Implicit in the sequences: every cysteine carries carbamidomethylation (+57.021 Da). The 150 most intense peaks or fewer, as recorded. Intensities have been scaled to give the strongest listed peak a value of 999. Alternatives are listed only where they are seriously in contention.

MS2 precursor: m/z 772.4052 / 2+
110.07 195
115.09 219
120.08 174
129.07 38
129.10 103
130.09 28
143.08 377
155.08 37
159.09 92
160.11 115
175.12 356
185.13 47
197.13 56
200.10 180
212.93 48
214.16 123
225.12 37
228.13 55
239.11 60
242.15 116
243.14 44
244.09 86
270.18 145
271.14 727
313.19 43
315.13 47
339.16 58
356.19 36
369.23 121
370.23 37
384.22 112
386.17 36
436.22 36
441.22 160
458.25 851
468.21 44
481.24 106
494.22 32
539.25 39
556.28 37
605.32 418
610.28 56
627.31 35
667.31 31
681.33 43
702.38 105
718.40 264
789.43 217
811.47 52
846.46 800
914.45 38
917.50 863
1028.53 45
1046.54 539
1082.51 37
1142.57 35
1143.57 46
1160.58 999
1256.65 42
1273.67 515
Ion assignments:
- 115.09: a2
- 120.08: imm F
- 129.07: internal AG
- 143.08: b2
- 159.09: imm W
- 175.12: y1
- 185.13: internal AL
- 200.10: internal AQ
- 214.16: internal QL-CO
- 228.13: internal LN
- 242.15: internal QL
- 243.14: a3
- 244.09: internal NE
- 271.14: b3
- 315.13: internal NEA
- 356.19: internal QLN
- 384.22: b4
- 441.22: y3-NH3
- 458.25: y3
- 481.24: b5-NH3
- 605.32: y4
- 610.28: b6-NH3
- 627.31: b6
- 681.33: b7-NH3
- 718.40: y5
- 789.43: y6
- 846.46: y7
- 917.50: y8
- 1028.53: y9-H2O
- 1046.54: y9
- 1142.57: y10-H2O
- 1143.57: y10-NH3
- 1160.58: y10
- 1256.65: y11-NH3
- 1273.67: y11
Top hit: AAQLNEAGALFPWR (99%)
Mods: none
Monoisotopic mass: 1542.7943 Da
Matched intensity: 85%
Neutral mass: 1542.796 Da
Residues whose order the peaks leave open: P12-W13

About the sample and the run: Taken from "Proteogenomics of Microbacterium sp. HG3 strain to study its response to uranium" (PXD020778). Organism(s): Microbacterium sp. Sample conditions: strain: HG3. Digest: trypsin. Instrument = Q Exactive HF.